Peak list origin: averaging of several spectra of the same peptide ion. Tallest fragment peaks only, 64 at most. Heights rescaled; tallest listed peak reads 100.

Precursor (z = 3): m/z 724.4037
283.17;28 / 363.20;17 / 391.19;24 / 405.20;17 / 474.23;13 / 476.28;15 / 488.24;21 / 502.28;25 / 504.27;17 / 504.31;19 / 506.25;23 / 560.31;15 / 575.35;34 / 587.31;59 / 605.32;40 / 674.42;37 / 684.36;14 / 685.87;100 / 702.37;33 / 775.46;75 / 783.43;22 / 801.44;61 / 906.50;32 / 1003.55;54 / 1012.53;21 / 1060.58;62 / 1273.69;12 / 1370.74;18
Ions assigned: 504.31 y4 | 575.35 y5 +A | 674.42 y6 +V | 775.46 y7 +T | 906.50 y8 +M | 1003.55 y9 +P | 502.28 y9++ | 1060.58 y10 +G | 1273.69 y13 +GGV | 1370.74 y14 +P | 685.87 y14++ | 391.19 b4 | 504.27 b5 +L | 605.32 b6 +T | 702.37 b7 +P | 801.44 b8 +V | 1012.53 b11 +PGG | 587.31 b6-H2O | 684.36 b7-H2O | 783.43 b8-H2O | 363.20 a4 | 476.28 a5 | 405.20 int. AGYL
Best candidate: VAGYLTPVPGGVGPMTVAMLLK, probability 0.99
PTMs: none | Calculated mass: 2170.1894 Da | Cleavages seen: 14 of 21

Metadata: The analysed material came from Zea mays. Fragmentation by CID.